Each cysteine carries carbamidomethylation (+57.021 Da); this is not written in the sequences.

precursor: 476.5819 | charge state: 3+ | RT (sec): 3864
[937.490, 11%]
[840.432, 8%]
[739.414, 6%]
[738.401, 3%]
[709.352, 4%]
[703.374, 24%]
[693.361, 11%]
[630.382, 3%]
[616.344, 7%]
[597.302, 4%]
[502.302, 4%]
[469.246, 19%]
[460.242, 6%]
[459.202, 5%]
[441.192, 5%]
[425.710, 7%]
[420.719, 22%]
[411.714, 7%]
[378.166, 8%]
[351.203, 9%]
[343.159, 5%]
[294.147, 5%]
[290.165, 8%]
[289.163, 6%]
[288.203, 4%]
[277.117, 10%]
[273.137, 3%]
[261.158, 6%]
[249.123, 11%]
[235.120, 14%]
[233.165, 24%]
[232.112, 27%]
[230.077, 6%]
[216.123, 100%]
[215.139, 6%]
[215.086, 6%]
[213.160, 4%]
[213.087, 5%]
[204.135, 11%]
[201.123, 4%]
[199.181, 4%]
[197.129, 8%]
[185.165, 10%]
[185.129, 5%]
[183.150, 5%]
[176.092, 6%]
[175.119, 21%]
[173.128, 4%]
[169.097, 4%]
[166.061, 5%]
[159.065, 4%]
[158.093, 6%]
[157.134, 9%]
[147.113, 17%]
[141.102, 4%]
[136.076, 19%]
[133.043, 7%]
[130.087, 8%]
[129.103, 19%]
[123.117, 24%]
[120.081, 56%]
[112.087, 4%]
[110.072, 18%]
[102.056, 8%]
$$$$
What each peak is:
Imm-E 102.056
Imm-H 110.072
Imm-R-NH3 112.087
Imm-F 120.081
y1-NH3 158.093
y1 175.119
a2 233.165
b2 261.158
y2 288.203
internal FET 378.166
y7-H2O++ 411.714
y7++ 420.719
y8-H2O++ 460.242
y8++ 469.246
y5 616.344
y6 703.374
y7 840.432
y8 937.490
Potential peptides:
#1 LFETPHSAEQIR [very high]
Mass error: +2.4 ppm
Measured neutral mass: 1426.724 Da

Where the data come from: Species listed for the study: Caenorhabditis elegans and Homo sapiens. Digestion protease: trypsin. Instrument used: Q Exactive HF. Fragmentation used: HCD.